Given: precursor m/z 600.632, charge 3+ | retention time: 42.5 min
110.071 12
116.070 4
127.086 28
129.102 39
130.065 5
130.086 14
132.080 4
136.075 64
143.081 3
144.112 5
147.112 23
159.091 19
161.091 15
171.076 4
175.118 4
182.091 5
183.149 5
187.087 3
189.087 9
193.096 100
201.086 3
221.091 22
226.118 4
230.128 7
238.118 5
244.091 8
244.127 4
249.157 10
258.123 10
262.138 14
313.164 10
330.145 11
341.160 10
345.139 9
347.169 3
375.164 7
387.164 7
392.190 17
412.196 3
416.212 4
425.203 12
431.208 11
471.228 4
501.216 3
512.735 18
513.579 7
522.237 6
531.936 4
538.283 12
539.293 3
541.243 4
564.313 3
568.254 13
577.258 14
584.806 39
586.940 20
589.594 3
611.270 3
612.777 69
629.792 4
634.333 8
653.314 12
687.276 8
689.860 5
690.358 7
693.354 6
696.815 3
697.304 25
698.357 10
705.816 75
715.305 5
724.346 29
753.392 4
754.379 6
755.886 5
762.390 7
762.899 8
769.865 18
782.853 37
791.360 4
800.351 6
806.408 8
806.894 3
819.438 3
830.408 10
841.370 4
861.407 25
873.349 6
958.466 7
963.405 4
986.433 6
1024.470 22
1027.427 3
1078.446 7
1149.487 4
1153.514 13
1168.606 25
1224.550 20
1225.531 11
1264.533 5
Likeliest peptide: TSTDQVPIQHELFER
Est. probability: 90%
Alternative assignments: none found
Modifications: none
Theoretical neutral mass: 1798.8850 Da
Backbone bonds with an ion: 9 of 14
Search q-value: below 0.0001
Protein: Polymerase delta-interacting protein 2 (POLDIP2, Q9Y2S7)
Organism: Homo sapiens
Neutral mass: 1798.874 Da
Order taken from the database: T1-S2, D4-V6, P7-I8, F13-E14
Fragment assignments: 175.118 [y1], 226.118 [y3²⁺], 564.313 [y4], 693.354 [y5], 830.408 [y6], 958.466 [y7], 1168.606 [y9], 584.806 [y9²⁺], 755.886 [y12²⁺], 806.408 [y13²⁺], 189.087 [b2], 471.228 [y7-NH3²⁺], 689.860 [y11-NH3²⁺], 171.076 [b2-H2O], 161.091 [a2], 262.138 [a3], 110.071 [imm. H], 690.358 [y11-NH3²⁺ isotope]

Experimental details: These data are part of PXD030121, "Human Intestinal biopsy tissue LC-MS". The origin of the sample is Homo sapiens. Sample details: material: colon biopsy tissue; clinical group: severe ulcerative colitis; treatment: none (no infliximab history). The peptides come from proteins digested with trypsin. Precursors were fragmented using HCD; instrument: Orbitrap Exploris 480.